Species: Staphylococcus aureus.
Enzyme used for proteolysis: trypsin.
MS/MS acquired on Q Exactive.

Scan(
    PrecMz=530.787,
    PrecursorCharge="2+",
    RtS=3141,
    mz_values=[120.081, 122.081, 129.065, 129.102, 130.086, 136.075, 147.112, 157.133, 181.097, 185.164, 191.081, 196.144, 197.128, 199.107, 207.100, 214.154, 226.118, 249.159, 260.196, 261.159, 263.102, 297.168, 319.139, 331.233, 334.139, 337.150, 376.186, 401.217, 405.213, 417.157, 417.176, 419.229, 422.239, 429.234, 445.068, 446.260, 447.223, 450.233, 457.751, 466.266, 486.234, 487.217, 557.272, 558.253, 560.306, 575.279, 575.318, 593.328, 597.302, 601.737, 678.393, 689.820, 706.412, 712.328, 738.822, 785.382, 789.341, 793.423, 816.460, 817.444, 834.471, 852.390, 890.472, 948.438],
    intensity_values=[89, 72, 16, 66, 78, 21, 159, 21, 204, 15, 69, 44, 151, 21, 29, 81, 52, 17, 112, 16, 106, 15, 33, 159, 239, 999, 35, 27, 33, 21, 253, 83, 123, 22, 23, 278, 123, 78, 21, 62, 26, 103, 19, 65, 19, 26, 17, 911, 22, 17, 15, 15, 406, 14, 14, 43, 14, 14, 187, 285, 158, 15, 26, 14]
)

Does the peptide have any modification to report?
No modifications to list.

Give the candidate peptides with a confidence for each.
1. EPQIFDAIK (0.99)

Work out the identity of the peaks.
- F immonium, 120.08
- y1-H2O, 129.10
- y1-NH3, 130.09
- y1, 147.11
- a2, 199.11
- internal-PQ, 226.12
- y2, 260.20
- internal-IF, 261.16
- internal-FD, 263.10
- y5²⁺, 297.17
- y3, 331.23
- internal-FDA, 334.14
- b3-H2O, 337.15
- internal-IFD, 376.19
- y4-NH3, 429.23
- y4, 446.26
- internal-IFDA, 447.22
- b4-H2O, 450.23
- y8-NH3²⁺, 457.75
- y8²⁺, 466.27
- y5-H2O, 575.32
- y5, 593.33
- b5-H2O, 597.30
- y6, 706.41
- b6-H2O, 712.33
- y7-H2O, 816.46
- y7-NH3, 817.44
- y7, 834.47